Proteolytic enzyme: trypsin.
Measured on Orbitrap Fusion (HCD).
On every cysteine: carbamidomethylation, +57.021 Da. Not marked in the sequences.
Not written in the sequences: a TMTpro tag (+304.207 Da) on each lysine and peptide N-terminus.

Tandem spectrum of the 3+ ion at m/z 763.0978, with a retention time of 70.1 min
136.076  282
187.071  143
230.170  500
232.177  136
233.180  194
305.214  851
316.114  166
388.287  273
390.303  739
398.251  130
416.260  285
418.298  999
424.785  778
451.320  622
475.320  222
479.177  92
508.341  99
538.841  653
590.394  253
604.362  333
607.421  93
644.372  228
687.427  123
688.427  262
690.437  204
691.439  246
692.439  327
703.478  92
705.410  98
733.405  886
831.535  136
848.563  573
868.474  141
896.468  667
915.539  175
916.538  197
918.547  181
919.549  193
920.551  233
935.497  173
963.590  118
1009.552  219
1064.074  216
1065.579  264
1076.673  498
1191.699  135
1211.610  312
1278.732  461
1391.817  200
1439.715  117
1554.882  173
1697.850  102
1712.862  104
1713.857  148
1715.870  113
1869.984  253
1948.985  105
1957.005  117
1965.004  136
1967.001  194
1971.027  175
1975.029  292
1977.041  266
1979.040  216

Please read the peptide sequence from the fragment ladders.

The neutral mass of the precursor (m/z 763.0978, 3+) is 2286.272 Da.

y series, C-terminal residue first, counted from water plus a proton (19.018):
y1 451.320: +432.302 = K(+304.21)
y2 607.421: +156.101 = R
y4 848.563: +241.142 = possibly L/I + Q
y5 963.590: +115.027 = D
y6 1076.673: +113.083 = L/I
y7 1191.699: +115.026 = D
y8 1278.732: +87.033 = S
y9 1391.817: +113.085 = L/I
y10 1554.882: +163.065 = Y
y? 1869.984: +315.102 = possibly E + W
Step from the final y ion to the whole peptide (MH+): 417.29 = L/I with the terminal +304.21

b ions, from the N-terminus, starting at a proton (1.007):
b1 418.298: +417.291 = L/I with the terminal +304.21
b2 475.320: +57.022 = G
b3 604.362: +129.042 = E
b4 733.405: +129.043 = E
b5 896.468: +163.063 = Y
b6 1009.552: +113.084 = L/I
b8 1211.610: +202.058 = possibly A + M, or D + S
b10 1439.715: +228.105 = possibly D + L/I, or E + V, or M + P, or N + N

Sequence with mass gaps: LGEEYLSDLD[241.142]RK. Any L could be I.

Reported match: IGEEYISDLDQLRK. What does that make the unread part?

Gap 241.142 -> QL (241.143)
Calculated mass 2286.272 Da; observed 2286.272 Da.

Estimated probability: 0.99
Peaks accounted for: 136.076 imm. Y | 187.071 int. GE | 305.214 cleaved tag | 316.114 int. GEE | 390.303 a1 | 398.251 int. QLR | 418.298 b1 | 424.785 y4++ | 451.320 y1 | 475.320 b2 | 479.177 int. GEEY | 538.841 y6++ | 590.394 y2-NH3 | 604.362 b3 | 607.421 y2 | 703.478 y3-NH3 | 705.410 a4 | 733.405 b4 | 831.535 y4-NH3 | 848.563 y4 | 868.474 a5 | 896.468 b5 | 935.497 y13++ | 963.590 y5 | 1009.552 b6 | 1076.673 y6 | 1191.699 y7 | 1211.610 b8 | 1278.732 y8 | 1391.817 y9 | 1439.715 b10 | 1554.882 y10 | 1869.984 y13